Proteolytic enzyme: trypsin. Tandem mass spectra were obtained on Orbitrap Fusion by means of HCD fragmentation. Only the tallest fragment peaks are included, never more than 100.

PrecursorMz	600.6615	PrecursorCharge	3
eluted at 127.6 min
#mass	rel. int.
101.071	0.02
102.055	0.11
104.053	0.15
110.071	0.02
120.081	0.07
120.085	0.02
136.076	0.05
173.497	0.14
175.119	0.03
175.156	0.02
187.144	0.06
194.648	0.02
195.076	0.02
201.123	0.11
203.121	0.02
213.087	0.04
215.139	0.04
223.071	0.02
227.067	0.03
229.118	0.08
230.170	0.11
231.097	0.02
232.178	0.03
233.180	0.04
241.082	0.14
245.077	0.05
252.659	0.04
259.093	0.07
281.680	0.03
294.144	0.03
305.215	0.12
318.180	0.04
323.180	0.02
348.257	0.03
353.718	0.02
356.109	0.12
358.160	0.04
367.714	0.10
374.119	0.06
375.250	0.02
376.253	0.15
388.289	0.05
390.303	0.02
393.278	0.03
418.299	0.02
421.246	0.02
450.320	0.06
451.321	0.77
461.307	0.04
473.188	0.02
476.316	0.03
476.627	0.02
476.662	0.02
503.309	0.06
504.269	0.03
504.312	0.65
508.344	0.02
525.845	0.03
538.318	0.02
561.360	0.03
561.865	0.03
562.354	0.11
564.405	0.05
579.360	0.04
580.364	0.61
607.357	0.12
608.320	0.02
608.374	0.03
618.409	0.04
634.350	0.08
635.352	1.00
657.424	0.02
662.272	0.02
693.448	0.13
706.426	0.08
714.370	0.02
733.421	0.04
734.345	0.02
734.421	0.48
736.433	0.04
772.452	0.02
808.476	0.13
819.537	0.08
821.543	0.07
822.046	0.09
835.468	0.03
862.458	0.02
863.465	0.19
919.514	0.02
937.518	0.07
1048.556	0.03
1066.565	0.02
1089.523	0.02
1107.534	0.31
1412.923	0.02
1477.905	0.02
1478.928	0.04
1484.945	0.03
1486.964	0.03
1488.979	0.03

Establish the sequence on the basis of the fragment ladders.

The precursor has m/z 600.6615 and charge 3+, which gives a neutral mass of 1798.963 Da.

With water plus a proton (19.018) as the starting point, the y ladder from the C-terminus reads:
y1 451.321: +432.303 = K(+304.21)
y2 580.364: +129.043 = E
y3 693.448: +113.084 = L/I
y4 808.476: +115.028 = D
y5 937.518: +129.042 = E
y6 1066.565: +129.047 = a gap consistent with E
MH+ minus the last y ion: 733.40 = a gap that this step does not resolve

Reading the b ions from the N-terminus, with a proton (1.007) as the start:
b1 376.253: +375.246 = A with the terminal +304.21
b2 504.312: +128.059 = Q
b3 635.352: +131.040 = M
b4 734.421: +99.069 = V
b5 863.465: +129.044 = a gap consistent with E
b7 1107.534: +244.069 = a gap that could be D + E, or M(+15.99) + P
Taking water and the last b ion from MH+ leaves 674.43 = a gap that this step does not resolve

That gives [TMTpro]-AQMV<129.044>EDLEK[TMTpro]; these steps do not settle the rest. L = Leu or Ile.

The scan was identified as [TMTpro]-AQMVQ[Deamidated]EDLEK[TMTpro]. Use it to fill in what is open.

Gap 129.044 -> Q[Deamidated] (129.043)
The whole peptide comes to 1798.963 Da, against 1798.963 measured.

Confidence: confident, 99%
Matched peaks: 101.071 (immonium Q), 102.055 (immonium E), 104.053 (immonium M), 201.123 (VQ[Deamidated]-CO internal), 227.067 (ED-H2O internal), 229.118 (VQ[Deamidated] internal), 231.097 (Q[Deamidated]E-CO internal), 241.082 (Q[Deamidated]E-H2O internal), 245.077 (ED internal), 259.093 (Q[Deamidated]E internal), 281.680 (y(2)-H2O²⁺), 305.215 (cleaved tag), 348.257 (a(1)), 356.109 (Q[Deamidated]ED-H2O internal), 358.160 (VQ[Deamidated]E internal), 374.119 (Q[Deamidated]ED internal), 376.253 (b(1)), 451.321 (y(1)), 473.188 (VQ[Deamidated]ED internal), 476.316 (a(2)), 504.312 (b(2)), 562.354 (y(2)-H2O), 580.364 (y(2)), 607.357 (a(3)), 635.352 (b(3)), 693.448 (y(3)), 706.426 (a(4)), 734.421 (b(4)), 808.476 (y(4)), 835.468 (a(5)), 863.465 (b(5)), 919.514 (y(5)-H2O), 937.518 (y(5)), 1048.556 (y(6)-H2O), 1066.565 (y(6)), 1089.523 (b(7)-H2O), 1107.534 (b(7))